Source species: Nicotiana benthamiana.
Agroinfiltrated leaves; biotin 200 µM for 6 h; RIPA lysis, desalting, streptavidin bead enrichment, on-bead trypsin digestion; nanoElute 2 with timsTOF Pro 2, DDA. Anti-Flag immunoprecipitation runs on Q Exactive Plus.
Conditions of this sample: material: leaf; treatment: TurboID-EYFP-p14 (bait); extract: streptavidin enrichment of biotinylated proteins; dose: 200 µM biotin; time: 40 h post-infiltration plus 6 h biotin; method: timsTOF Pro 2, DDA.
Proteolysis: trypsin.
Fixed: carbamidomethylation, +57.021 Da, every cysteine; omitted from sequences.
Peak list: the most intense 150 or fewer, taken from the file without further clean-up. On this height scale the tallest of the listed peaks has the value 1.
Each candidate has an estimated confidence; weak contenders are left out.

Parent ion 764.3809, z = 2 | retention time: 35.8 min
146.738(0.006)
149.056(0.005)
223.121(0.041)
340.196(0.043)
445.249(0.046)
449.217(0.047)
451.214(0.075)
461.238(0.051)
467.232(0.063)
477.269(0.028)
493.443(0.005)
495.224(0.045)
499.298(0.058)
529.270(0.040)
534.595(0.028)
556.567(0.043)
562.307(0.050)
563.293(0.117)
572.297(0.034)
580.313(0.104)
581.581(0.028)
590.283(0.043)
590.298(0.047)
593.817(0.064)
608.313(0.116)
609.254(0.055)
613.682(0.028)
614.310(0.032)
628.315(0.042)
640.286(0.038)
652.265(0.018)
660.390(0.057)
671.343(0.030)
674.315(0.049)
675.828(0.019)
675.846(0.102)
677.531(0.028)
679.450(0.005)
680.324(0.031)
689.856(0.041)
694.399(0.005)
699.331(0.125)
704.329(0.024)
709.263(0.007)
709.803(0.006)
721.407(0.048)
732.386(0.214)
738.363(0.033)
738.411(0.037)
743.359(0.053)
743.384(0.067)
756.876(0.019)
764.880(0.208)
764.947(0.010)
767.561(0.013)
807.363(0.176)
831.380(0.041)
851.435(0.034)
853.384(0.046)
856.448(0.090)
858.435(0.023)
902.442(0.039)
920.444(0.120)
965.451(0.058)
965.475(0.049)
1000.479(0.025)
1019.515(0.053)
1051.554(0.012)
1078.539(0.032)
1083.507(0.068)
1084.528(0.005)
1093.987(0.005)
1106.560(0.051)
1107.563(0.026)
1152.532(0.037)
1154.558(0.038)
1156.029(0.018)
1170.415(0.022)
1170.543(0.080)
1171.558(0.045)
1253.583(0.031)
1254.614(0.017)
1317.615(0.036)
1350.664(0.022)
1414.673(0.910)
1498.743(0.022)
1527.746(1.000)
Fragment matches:
  563.293 y4
  807.363 y6 +ED
  920.444 y7 +L
  1083.507 y8 +Y
  1170.543 y9 +S
  1317.615 y10 +F
  1414.673 y11 +P
  445.249 b4
  608.313 b5 +Y
  965.451 b8 +LED
  1078.539 b9 +I
  499.298 y4-CH4SO
  856.448 y7-CH4SO
  902.442 y7-H2O
  1019.515 y8-CH4SO
  1152.532 y9-H2O
  1350.664 y11-CH4SO
  699.331 y11-NH3²⁺
  340.196 b3-H2O
  590.298 b5-H2O
  580.313 a5
  1527.746 precursor
  495.224 PFSY internal
Best match: IPFSYLEDIQM(ox)R (99%)
Precursor mass error: +2.2 ppm
Bond coverage: 8 of 11
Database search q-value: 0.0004
Measured neutral mass: 1526.747 Da